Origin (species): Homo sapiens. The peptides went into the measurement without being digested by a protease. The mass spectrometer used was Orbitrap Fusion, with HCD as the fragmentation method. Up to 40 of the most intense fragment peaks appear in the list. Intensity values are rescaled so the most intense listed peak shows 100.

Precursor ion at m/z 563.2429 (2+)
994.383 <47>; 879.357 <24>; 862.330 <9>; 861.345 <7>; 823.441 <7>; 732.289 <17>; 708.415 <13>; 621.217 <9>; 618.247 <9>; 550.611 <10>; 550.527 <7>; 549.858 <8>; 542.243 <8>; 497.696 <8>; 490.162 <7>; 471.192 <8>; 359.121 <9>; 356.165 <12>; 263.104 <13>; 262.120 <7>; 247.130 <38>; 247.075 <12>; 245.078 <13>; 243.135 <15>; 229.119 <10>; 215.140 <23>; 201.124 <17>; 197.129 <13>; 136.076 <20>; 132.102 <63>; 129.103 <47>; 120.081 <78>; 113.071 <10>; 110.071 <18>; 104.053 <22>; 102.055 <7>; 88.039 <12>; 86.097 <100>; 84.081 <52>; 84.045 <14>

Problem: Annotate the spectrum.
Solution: 84.05 (Imm-E-H2O) | 86.10 (Imm-L/I) | 88.04 (Imm-D) | 102.06 (a(1)) | 104.05 (Imm-M) | 120.08 (Imm-F) | 132.10 (y(1)) | 215.14 (a(2)) | 229.12 (y(2)-H2O) | 243.14 (b(2)) | 245.08 (internal DE) | 247.08 (internal MD) | 247.13 (y(2)) | 262.12 (internal NF) | 263.10 (internal FD) | 356.17 (b(3)-H2O) | 359.12 (internal DEN) | 471.19 (b(4)-H2O) | 490.16 (internal MDEN) | 618.25 (b(5)) | 732.29 (b(6)) | 861.35 (b(7)-H2O) | 862.33 (b(7)-NH3) | 879.36 (b(7)) | 994.38 (b(8))

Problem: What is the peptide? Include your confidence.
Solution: ELMDENFDL
Confidence: very strong
Other contenders: none found

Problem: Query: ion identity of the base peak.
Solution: Peak m/z 86.097 -> Imm-L/I: the immonium ion of leucine or isoleucine.

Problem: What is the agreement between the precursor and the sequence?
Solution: Expected m/z 563.2421; deviation +1.5 ppm.